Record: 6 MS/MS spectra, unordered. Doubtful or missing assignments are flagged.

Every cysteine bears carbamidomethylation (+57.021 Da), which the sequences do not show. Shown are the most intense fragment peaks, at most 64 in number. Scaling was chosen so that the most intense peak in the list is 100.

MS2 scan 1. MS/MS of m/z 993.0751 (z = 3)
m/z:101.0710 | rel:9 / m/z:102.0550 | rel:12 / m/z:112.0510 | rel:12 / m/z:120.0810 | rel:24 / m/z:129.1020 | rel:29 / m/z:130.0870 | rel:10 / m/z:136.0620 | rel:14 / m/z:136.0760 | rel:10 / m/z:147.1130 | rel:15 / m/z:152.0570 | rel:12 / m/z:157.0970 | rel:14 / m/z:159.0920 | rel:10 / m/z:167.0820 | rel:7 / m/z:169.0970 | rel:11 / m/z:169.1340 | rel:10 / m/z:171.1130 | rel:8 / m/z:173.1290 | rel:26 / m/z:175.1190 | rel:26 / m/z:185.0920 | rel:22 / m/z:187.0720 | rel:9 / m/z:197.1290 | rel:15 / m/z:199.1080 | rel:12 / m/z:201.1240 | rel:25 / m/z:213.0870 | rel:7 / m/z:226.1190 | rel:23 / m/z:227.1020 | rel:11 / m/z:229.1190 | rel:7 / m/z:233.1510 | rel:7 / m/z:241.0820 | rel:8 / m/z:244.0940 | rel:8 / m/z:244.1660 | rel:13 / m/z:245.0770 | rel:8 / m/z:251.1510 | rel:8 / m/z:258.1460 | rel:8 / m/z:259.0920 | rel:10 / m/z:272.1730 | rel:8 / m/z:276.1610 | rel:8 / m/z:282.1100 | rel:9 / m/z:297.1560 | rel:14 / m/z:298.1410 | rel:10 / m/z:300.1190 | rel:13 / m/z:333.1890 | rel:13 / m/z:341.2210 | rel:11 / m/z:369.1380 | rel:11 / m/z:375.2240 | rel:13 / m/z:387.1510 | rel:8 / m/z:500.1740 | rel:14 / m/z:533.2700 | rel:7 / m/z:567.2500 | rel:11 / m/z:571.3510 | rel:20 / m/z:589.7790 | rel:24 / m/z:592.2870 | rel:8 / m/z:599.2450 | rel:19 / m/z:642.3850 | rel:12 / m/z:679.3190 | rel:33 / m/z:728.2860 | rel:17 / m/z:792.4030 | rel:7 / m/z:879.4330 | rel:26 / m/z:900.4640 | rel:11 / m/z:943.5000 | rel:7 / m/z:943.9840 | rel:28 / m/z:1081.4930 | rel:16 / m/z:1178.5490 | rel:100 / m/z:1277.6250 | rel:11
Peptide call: WDS[Phospho]EVEDQEDADSIVPSDSISCVGTR via the M+1 peak [0.85]
Peak assignments: 1178.5490 [y11], 679.3190 [y6], 175.1190 [y1], 879.4330 [y8], 589.7790 [y11++], 599.2450 [b5-H3PO4], 728.2860 [b6-H3PO4], 1081.4930 [y10], 500.1740 [b4-H3PO4], 300.1190 [int PSD], 333.1890 [y3], 102.0550 [imm(E)], 1277.6250 [y12], 159.0920 [imm(W)], 101.0710 [imm(Q)], 282.1100 [int PSD-H2O], 387.1510 [int PSDS], 258.1460 [int VGT], 592.2870 [y5], 792.4030 [y7]

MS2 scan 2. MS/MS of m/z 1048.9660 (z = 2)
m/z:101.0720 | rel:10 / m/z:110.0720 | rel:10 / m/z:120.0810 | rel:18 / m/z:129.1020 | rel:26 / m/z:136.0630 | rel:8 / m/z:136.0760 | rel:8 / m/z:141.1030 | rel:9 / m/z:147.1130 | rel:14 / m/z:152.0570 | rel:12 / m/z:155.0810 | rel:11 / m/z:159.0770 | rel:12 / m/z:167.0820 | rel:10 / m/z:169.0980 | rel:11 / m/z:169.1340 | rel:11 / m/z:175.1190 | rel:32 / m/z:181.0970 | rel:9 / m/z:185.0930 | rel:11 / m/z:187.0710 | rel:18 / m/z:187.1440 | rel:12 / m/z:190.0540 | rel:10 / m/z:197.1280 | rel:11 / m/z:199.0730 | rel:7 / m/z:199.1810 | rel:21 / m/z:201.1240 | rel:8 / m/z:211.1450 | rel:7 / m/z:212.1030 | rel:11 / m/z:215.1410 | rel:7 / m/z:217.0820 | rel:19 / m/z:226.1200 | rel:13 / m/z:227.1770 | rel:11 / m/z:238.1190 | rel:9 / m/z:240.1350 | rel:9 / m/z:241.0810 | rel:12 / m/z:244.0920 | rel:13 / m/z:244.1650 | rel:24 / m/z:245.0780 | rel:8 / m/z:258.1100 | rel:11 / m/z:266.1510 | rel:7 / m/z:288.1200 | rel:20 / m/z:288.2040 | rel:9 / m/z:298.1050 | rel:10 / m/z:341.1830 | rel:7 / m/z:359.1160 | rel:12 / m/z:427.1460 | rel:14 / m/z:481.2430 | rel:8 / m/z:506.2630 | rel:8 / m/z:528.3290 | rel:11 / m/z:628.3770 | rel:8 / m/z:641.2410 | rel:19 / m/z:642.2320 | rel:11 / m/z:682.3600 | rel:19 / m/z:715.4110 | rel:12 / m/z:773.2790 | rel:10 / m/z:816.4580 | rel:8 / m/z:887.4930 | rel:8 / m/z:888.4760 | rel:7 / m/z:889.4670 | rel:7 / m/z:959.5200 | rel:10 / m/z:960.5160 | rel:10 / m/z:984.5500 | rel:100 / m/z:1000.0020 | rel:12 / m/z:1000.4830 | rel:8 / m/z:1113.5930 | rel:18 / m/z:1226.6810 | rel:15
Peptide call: DAGDVS[Phospho]DMLEPATSGPSVLR [0.99]
Peak assignments: 984.5500 [y10], 175.1190 [y1], 187.0710 [b2], 1113.5930 [y11], 1226.6810 [y12], 244.0920 [b3], 359.1160 [b4], 159.0770 [a2], 715.4110 [y7], 642.2320 [b7-H3PO4], 773.2790 [b8-H3PO4], 288.2040 [y2], 816.4580 [y8], 887.4930 [y9], 628.3770 [y6], 341.1830 [int GPSV]

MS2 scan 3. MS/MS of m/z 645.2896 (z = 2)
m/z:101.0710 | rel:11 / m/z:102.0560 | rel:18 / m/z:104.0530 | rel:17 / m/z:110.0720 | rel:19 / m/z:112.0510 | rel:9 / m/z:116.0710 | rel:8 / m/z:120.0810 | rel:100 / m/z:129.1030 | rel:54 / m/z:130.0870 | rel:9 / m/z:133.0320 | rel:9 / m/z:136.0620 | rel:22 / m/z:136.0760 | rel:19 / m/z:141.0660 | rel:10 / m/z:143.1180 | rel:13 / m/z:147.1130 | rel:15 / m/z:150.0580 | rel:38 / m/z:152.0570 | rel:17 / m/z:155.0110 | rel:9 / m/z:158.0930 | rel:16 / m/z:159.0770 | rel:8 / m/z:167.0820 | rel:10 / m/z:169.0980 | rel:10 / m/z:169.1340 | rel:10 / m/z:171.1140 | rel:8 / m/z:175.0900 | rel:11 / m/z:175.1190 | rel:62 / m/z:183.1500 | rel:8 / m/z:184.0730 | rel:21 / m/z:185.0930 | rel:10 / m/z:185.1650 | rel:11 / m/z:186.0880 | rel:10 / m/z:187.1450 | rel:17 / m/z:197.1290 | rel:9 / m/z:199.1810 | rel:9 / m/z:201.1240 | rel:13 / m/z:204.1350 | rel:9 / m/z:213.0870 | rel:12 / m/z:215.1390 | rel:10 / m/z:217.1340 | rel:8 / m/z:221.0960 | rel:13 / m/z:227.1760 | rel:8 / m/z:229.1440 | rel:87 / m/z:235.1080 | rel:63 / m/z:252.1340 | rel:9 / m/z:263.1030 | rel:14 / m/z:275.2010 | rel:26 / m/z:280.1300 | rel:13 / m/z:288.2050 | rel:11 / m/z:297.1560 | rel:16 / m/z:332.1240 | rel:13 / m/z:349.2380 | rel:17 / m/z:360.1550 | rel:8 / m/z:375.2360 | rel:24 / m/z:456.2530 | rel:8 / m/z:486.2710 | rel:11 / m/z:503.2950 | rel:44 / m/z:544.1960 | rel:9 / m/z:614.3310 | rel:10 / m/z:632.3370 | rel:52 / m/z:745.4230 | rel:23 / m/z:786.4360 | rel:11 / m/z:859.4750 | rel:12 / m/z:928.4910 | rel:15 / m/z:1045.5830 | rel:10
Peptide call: DFS[Phospho]NLEQSLR via the M+1 peak [0.90]
Peak assignments: 120.0810 [imm(F)], 235.1080 [a2], 175.1190 [y1], 632.3370 [y5], 503.2950 [y4], 375.2360 [y3], 745.4230 [y6], 102.0560 [imm(E)], 158.0930 [y1-NH3], 928.4910 [y8-H3PO4], 263.1030 [b2], 332.1240 [b3-H3PO4], 288.2050 [y2], 101.0710 [imm(Q)], 486.2710 [y4-NH3], 614.3310 [y5-H2O]

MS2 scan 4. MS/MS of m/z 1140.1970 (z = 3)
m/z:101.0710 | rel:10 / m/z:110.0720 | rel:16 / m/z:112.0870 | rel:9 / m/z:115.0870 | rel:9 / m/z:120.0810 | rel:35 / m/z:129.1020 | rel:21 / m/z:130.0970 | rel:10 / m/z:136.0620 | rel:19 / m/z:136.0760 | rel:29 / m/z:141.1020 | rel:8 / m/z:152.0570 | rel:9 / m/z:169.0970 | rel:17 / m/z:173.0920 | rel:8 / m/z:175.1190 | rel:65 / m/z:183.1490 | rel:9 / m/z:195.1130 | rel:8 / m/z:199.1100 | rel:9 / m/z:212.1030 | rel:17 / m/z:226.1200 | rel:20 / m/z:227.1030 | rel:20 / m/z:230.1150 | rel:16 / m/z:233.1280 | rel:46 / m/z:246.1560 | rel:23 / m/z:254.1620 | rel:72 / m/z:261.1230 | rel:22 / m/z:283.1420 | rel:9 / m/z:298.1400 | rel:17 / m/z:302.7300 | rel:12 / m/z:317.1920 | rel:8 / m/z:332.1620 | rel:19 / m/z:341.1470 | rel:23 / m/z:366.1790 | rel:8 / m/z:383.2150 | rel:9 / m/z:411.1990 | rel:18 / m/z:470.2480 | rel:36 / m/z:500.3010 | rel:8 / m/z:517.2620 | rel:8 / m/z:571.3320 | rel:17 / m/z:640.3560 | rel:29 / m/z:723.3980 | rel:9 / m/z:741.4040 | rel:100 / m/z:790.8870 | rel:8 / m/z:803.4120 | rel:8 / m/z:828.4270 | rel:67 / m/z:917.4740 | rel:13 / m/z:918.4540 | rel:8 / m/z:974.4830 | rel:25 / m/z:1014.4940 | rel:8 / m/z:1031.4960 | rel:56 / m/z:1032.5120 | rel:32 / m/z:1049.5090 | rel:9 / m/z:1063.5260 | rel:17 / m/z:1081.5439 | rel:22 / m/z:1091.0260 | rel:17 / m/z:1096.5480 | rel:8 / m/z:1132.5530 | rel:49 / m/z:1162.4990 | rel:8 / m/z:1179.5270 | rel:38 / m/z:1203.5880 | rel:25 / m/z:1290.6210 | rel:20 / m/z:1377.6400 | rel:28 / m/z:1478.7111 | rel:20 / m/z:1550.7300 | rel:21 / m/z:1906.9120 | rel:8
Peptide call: RPFVAST[Phospho]PENPYAGAGATATSSATGGGGYGISHAR via the M+2 peak [0.65]; alternatively RPFVAS[Phospho]TPENPYAGAGATATSSATGGGGYGISHAR via the M+2 peak [0.30]
Peak assignments for the leading candidate: 741.4040 [b7-H3PO4], 254.1620 [b2], 175.1190 [y1], 1031.4960 [y11], 1132.5530 [y12], 233.1280 [int PY-CO], 1179.5270 [b10], 470.2480 [y4], 120.0810 [imm(F)], 136.0760 [imm(Y)], 640.3560 [y6], 1377.6400 [y15], 1203.5880 [y13], 974.4830 [y10], 246.1560 [y2], 341.1470 [int PEN], 261.1230 [int PY], 1081.5439 [b10-H3PO4], 1290.6210 [y14], 227.1030 [int PE], 1478.7111 [y16], 332.1620 [int PYA], 212.1030 [int NP], 571.3320 [b5], 230.1150 [int GAT], 110.0720 [imm(H)], 917.4740 [y9], 383.2150 [y3], 199.1100 [int PE-CO], 112.0870 [imm(R-NH3)], 803.4120 [y7], 1014.4940 [y11-NH3], 173.0920 [int AT], 500.3010 [b4], 1906.9120 [y22], 1162.4990 [b10-NH3]

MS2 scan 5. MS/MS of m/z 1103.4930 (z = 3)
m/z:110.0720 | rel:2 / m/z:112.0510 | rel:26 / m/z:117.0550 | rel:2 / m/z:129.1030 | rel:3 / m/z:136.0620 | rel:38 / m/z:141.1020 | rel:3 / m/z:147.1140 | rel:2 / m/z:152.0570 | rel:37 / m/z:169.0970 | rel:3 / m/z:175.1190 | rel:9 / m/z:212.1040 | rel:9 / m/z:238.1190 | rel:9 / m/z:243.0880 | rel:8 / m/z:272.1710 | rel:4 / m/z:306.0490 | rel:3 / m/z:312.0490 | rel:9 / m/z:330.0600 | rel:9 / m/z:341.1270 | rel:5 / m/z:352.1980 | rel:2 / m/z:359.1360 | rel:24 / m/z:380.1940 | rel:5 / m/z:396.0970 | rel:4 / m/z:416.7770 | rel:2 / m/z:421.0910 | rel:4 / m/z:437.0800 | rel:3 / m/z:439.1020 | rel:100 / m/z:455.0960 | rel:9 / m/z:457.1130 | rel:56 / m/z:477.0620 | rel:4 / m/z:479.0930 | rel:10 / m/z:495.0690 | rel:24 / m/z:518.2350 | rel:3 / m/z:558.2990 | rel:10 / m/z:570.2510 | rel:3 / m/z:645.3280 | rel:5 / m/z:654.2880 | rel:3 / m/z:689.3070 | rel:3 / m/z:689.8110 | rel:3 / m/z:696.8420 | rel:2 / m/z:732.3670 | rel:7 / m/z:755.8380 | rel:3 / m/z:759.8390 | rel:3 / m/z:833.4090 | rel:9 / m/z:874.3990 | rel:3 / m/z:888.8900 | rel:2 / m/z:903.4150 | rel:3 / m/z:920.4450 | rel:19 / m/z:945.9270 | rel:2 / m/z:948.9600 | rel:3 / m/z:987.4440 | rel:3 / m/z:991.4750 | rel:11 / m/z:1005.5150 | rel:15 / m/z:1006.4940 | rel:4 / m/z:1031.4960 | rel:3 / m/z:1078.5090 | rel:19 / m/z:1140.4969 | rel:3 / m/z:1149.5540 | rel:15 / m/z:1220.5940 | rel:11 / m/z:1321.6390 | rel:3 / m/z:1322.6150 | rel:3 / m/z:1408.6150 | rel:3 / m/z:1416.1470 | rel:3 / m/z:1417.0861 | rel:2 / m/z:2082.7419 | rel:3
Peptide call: AAS[Phospho]PAPHDRPNYGSDVSANTAASASTSSPSAQR [0.90]
Peak assignments: 1078.5090 [y11], 920.4450 [y9], 1149.5540 [y12], 1220.5940 [y13], 991.4750 [y10], 558.2990 [y5], 833.4090 [y8], 175.1190 [y1], 212.1040 [b3-H3PO4], 732.3670 [y7], 380.1940 [b5-H3PO4], 645.3280 [y6], 1416.1470 [y28++], 759.8390 [b15-H3PO4++], 1321.6390 [y14], 518.2350 [int PAPHD], 903.4150 [y9-NH3], 110.0720 [imm(H)]

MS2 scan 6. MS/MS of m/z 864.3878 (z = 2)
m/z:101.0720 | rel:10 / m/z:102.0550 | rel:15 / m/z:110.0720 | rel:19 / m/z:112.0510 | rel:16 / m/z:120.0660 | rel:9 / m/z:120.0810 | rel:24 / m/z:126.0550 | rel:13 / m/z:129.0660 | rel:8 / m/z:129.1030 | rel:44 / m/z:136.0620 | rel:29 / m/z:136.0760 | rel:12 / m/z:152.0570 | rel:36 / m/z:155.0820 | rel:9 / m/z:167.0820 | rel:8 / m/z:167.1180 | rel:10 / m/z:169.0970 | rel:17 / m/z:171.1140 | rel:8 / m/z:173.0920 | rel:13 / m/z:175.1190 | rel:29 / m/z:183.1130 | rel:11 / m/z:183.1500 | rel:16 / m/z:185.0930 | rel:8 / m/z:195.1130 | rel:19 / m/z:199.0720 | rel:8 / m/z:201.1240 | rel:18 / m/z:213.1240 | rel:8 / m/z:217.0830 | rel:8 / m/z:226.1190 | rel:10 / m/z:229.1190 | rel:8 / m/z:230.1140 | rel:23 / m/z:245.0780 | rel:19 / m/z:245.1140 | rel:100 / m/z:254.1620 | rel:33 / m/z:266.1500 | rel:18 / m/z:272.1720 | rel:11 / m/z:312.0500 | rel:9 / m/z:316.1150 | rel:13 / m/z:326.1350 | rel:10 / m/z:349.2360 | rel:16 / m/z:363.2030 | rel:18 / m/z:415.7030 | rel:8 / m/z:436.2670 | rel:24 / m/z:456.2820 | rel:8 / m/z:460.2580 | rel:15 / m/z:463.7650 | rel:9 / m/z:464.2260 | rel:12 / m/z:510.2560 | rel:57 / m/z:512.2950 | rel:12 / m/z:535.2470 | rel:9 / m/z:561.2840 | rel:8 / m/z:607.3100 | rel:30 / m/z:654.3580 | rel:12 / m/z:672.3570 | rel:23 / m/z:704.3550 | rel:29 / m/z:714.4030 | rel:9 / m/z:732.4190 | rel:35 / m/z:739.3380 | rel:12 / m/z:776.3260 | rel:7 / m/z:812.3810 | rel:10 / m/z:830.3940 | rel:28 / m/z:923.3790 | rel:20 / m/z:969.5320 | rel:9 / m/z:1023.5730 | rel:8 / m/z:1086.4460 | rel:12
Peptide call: KVEVSEPLSGS[Phospho]ESAGAT [0.40]; alternatively KVEVSEPLSGSES[Phospho]AGAT [0.25]; alternatively KVEVSEPLSGSESAGAT[Phospho] [0.10]
Peak assignments for the leading candidate: 672.3570 [b6], 230.1140 [y3-H2O], 102.0550 [y1-H2O], 173.0920 [y2-H2O], 654.3580 [b6-H2O], 969.5320 [b9], 120.0660 [y1], 456.2820 [b4]

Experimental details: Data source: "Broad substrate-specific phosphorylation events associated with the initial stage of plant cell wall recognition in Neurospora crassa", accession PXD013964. This sample is of Neurospora crassa origin. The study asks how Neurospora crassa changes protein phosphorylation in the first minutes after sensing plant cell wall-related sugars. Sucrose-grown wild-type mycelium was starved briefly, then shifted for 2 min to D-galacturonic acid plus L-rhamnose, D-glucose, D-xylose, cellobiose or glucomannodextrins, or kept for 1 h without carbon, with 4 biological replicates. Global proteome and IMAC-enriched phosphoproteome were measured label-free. The protease here was trypsin. The instrument used was Q Exactive.